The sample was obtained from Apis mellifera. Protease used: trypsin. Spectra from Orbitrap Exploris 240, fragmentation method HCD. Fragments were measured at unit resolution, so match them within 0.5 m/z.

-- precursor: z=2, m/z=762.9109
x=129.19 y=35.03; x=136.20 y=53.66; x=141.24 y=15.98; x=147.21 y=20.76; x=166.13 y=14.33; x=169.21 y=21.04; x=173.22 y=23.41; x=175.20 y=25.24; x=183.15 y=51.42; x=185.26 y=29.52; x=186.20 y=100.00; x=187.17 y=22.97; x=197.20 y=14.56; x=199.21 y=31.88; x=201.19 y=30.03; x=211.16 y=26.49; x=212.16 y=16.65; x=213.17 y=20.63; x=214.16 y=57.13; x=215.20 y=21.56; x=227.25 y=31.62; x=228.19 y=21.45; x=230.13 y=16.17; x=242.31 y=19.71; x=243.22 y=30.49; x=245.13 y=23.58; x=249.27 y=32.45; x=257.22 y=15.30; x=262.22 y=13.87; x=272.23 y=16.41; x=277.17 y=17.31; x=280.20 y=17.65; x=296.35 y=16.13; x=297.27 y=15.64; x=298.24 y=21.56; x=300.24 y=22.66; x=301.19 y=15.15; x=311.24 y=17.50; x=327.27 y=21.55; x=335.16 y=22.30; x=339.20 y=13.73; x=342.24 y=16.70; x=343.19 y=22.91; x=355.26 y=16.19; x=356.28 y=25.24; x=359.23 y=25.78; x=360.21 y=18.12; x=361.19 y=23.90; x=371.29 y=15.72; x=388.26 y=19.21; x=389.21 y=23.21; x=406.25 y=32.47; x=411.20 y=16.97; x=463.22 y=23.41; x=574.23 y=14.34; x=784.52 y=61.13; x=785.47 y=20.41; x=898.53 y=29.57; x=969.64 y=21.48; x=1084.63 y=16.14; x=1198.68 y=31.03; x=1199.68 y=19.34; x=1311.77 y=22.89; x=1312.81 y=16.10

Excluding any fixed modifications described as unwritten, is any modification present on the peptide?
No modification to report.

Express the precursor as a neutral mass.
1523.807 Da. Working: subtract the proton mass 1.00728 from the m/z, then multiply by 2.

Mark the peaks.
y(1) +R = 175.20; y(3) +VN = 388.26; y(5) +SV = 574.23; y(7) +PI = 784.52; y(8) +N = 898.53; y(9) +A = 969.64; y(10) +D = 1084.63; y(11) +N = 1198.68; y(12) +L = 1311.77; b(2) +NV = 214.16; b(3) +L = 327.27; y(2)-17 = 272.23; y(3)-17 = 371.29; b(2)-17 = 197.20; a(2) = 186.20; y(7) isotope = 785.47; y(11) isotope = 1199.68; y(12) isotope = 1312.81

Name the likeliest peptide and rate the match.
NVLNDANPISVVNR
Probability: 99%